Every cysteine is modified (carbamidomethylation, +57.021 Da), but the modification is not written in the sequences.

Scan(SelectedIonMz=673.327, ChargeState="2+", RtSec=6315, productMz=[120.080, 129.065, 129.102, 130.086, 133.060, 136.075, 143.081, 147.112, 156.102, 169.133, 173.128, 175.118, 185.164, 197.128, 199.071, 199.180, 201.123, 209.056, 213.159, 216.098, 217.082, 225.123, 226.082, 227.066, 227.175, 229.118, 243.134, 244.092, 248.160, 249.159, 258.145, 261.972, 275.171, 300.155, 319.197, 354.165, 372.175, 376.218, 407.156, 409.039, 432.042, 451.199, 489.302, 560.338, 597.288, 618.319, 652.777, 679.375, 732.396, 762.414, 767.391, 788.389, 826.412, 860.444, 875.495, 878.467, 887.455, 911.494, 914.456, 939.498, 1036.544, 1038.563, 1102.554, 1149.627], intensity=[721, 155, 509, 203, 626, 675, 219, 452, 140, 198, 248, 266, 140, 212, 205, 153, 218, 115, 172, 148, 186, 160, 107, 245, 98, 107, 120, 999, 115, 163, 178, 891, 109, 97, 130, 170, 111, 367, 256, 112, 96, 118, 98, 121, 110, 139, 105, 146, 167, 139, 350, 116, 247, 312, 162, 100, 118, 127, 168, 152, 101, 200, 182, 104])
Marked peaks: 147.112 [y1], 275.171 [y2], 376.218 [y3], 489.302 [y4], 679.375 [y5], 826.412 [y6], 939.498 [y7], 1102.554 [y8], 244.092 [b2], 407.156 [b3], 129.102 [y1-H2O], 130.086 [y1-NH3], 258.145 [y2-NH3], 762.414 [y6-CH4SO], 875.495 [y7-CH4SO], 1038.563 [y8-CH4SO], 226.082 [b2-H2O], 227.066 [b2-NH3], 216.098 [a2], 451.199 [internal LM(+15.99)W(+3.99)], 136.075 [Y immonium]
Putative peptide: DQYLM(+15.99)W(+3.99)LTQK
ID confidence: 90%
Modifications: oxidation on M5 and oxidation to kynurenine on W6; Explained intensity: 40%; Bonds covered: 8 of 9; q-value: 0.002; Precursor neutral mass: 1344.639 Da

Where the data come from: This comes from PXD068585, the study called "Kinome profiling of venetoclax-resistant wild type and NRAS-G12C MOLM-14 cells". The analysed material came from Homo sapiens. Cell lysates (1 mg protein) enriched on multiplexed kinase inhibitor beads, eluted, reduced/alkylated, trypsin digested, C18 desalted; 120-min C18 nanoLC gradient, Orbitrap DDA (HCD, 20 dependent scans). Experimental condition: strain: MOLM-14; material: cells; genotype: NRAS G12C; extract: multiplexed kinase inhibitor bead enrichment. The digestion used trypsin. These are HCD spectra acquired on Q Exactive HF.